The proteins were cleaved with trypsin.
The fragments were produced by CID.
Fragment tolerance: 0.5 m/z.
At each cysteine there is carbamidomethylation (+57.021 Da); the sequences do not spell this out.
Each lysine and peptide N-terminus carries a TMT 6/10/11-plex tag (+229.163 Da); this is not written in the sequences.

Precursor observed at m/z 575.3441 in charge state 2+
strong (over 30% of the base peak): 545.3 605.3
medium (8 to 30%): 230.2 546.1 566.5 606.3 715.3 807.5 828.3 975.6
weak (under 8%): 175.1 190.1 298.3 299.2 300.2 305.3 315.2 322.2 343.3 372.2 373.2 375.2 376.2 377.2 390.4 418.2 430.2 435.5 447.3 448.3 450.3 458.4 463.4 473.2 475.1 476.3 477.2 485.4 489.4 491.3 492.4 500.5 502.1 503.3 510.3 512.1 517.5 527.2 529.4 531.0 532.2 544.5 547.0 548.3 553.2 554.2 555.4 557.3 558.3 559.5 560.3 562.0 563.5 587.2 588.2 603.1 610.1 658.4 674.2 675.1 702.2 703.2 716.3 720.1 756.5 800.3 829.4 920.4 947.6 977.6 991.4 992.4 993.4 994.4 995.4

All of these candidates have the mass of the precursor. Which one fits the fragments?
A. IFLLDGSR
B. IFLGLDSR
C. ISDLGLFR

C fits best. Count the b and y ions that match: 7 for A, 7 for B and 14 for C.

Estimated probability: 0.99
Assignments: 605.3 is y5+ | 545.3 is b3+ | 828.3 is b6+ | 807.5 is y7+ | 566.5 is precursor-H2O++ | 606.3 is y5+ isotope | 715.3 is b5+ | 546.1 is b3+ isotope | 975.6 is b7+ | 343.3 is b1+ | 315.2 is a1+ | 492.4 is y4+ | 658.4 is b4+ | 175.1 is y1+ | 527.2 is b3-H2O+ | 588.2 is y5-NH3+ | 430.2 is b2+ | 829.4 is b6+ isotope | 716.3 is b5+ isotope